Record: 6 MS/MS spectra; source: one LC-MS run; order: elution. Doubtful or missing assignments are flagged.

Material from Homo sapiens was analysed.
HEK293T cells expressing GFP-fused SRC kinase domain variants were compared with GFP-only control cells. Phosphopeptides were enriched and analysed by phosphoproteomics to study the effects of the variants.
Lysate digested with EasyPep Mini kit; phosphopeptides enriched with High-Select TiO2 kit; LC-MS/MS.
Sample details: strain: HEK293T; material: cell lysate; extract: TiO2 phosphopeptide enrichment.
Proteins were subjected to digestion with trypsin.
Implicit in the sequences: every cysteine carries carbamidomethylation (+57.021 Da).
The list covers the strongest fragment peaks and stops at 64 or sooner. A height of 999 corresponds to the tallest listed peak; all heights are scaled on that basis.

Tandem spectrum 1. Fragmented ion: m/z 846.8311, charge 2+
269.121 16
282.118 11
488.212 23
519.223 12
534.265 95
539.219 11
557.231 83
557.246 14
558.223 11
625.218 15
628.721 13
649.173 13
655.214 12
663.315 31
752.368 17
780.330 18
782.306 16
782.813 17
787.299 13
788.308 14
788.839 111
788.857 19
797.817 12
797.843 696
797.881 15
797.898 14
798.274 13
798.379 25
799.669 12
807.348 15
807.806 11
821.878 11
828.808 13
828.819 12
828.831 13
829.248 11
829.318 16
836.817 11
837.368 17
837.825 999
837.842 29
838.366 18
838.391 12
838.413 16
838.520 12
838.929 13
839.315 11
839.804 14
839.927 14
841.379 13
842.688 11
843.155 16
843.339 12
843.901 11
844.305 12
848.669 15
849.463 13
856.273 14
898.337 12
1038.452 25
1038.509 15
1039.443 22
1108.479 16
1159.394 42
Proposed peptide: ERSDS[Phospho]GGSSSEPFDR (very likely); or ERS[Phospho]DSGGSSSEPFDR (long shot)
The peaks do not settle the modification site.
Explained peaks, assuming the first: 837.825 prec-H2O(2+) | 797.843 prec-H3PO4(2+) | 534.265 y(4) | 557.231 b(5)-H3PO4 | 1159.394 b(11) | 663.315 y(5) | 1038.452 y(10) | 488.212 b(4) | 838.366 y(7)+i | 782.813 y(14)(2+)+i | 837.368 y(7) | 269.121 b(2)-NH3 | 782.306 y(14)(2+) | 856.273 b(8) | 628.721 b(12)(2+) | 655.214 b(5)

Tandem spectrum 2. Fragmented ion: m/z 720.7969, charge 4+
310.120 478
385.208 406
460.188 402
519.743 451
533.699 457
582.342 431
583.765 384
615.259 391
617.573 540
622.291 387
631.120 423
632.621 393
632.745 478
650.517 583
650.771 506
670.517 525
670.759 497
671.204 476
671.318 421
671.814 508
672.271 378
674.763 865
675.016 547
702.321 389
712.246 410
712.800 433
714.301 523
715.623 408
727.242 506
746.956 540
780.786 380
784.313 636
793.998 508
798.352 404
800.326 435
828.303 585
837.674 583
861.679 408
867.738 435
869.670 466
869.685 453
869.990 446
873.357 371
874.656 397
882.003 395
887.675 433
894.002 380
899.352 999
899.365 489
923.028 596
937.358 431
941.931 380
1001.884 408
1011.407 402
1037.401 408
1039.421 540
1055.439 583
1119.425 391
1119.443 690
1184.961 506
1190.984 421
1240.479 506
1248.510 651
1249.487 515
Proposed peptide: IAAEEEEENDGHY[Phospho]QEEEEGGAHSLK (toss-up)
Explained peaks: 899.352 y(23)(3+) | 674.763 y(23)(4+) | 1119.443 y(19)(2+) | 923.028 y(24)(3+) | 675.016 y(23)(4+)+i | 519.743 y(10)-H2O(2+) | 385.208 b(4)

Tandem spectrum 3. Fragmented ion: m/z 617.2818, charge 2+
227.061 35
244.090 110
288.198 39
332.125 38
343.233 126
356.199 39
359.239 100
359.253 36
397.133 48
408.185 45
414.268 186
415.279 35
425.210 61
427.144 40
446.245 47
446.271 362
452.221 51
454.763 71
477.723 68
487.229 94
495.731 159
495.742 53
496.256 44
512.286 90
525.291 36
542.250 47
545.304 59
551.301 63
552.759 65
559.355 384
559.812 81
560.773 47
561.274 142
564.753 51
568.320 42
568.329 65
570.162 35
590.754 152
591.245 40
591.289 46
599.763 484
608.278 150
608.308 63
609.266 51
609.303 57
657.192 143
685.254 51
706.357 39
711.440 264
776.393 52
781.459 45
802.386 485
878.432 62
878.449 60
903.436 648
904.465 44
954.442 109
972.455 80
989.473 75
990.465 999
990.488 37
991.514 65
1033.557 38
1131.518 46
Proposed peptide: DQSTY[Phospho]ISAIR (near certain)
Explained peaks: 990.465 y(8) | 903.436 y(7) | 802.386 y(6) | 559.355 y(5) | 446.271 y(4) | 495.731 y(8)(2+) | 608.278 prec-H2O(2+) | 657.192 b(5)-H2O | 244.090 b(2) | 359.239 y(3) | 487.229 y(8)-NH3(2+) | 972.455 y(8)-H2O | 452.221 y(7)(2+) | 288.198 y(2)

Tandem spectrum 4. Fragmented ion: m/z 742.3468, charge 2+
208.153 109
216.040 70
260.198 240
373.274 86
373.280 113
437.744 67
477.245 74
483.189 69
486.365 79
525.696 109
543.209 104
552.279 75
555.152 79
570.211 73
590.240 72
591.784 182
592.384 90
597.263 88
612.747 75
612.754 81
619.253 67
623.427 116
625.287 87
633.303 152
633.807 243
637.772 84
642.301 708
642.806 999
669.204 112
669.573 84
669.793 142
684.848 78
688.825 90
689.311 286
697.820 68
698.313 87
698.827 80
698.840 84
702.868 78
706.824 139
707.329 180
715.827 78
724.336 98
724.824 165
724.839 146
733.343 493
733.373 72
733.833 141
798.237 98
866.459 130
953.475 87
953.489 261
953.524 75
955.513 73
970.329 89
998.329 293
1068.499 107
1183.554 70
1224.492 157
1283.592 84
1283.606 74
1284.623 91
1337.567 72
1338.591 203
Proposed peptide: AETNDSY[Phospho]HIILK (near certain)
Explained peaks: 642.806 y(10)(2+)+i | 642.301 y(10)(2+) | 733.343 prec-H2O(2+) | 998.329 b(8) | 953.489 y(7) | 260.198 y(2) | 591.784 y(9)(2+) | 707.329 y(11)(2+)+i | 1224.492 b(10) | 633.303 y(10)-H2O(2+) | 733.833 prec-NH3(2+) | 706.824 y(11)(2+) | 866.459 y(6) | 623.427 y(5) | 373.280 y(3) | 1068.499 y(8) | 970.329 a(8) | 698.313 y(11)-NH3(2+) | 486.365 y(4) | 612.747 b(10)(2+) | 477.245 y(7)(2+) | 1283.606 y(10) | 1337.567 b(11) | 216.040 immonium Y(ph) | 697.820 y(11)-H2O(2+)

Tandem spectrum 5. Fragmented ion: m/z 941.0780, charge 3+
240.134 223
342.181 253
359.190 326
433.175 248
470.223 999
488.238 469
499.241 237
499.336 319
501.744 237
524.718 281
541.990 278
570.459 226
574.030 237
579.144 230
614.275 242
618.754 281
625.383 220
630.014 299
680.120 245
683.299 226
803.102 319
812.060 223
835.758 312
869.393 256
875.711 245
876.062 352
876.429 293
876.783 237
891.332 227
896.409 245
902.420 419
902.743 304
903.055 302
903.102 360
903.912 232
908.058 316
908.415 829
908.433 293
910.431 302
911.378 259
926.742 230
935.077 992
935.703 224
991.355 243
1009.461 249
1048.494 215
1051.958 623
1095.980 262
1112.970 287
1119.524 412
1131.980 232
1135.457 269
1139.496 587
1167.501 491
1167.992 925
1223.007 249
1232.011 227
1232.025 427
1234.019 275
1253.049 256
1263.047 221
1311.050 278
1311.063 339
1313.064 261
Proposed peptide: VTGTEGSSSTLVDYTSTSS[Phospho]TGGS[Phospho]PVRK (long shot); or VTGTEGSSSTLVDYTSTSST[Phospho]GGS[Phospho]PVRK (long shot); or VTGTEGSSSTLVDYTSTS[Phospho]STGGS[Phospho]PVRK (long shot); or VTGTEGSSSTLVDY[Phospho]TSTSSTGGS[Phospho]PVRK (long shot)
The peaks do not settle the modification site.
Explained peaks, assuming the first: 470.223 b(5)-H2O | 935.077 prec-H2O(3+) | 908.415 prec-H3PO4(3+) | 1051.958 y(19)(2+) | 1167.501 y(22)(2+) | 488.238 b(5) | 1232.025 y(23)(2+) | 359.190 b(4) | 499.336 y(4) | 908.058 y(26)(3+) | 524.718 y(9)(2+) | 618.754 y(11)(2+) | 1311.050 y(25)(2+) | 1135.457 y(10) | 1223.007 y(23)-H2O(2+) | 614.275 b(7)-H2O | 240.134 b(3)-H2O | 625.383 y(6)-H3PO4

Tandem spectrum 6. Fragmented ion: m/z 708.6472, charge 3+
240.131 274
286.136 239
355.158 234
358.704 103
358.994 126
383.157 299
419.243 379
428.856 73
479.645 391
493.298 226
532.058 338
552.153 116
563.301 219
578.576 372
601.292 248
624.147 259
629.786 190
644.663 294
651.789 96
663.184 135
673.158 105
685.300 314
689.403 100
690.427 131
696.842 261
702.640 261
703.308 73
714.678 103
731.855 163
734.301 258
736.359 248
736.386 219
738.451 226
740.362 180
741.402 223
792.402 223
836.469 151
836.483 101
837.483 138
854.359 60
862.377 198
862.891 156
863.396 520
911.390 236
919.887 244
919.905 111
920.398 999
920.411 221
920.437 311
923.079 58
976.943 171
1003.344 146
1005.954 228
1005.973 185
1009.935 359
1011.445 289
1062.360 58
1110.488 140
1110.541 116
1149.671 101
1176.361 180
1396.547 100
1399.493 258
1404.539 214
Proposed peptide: DGIDDESY[Phospho]EAIFKPVMSK (very likely)
Explained peaks: 383.157 b(4)-H2O | 696.842 y(11)(2+) | 702.640 prec-H2O(3+) | 286.136 b(3) | 911.390 y(15)-NH3(2+) | 920.411 y(15)(2+)+i | 862.377 y(14)(2+) | 740.362 y(12)(2+) | 836.469 y(7) | 919.905 y(15)(2+) | 689.403 y(6)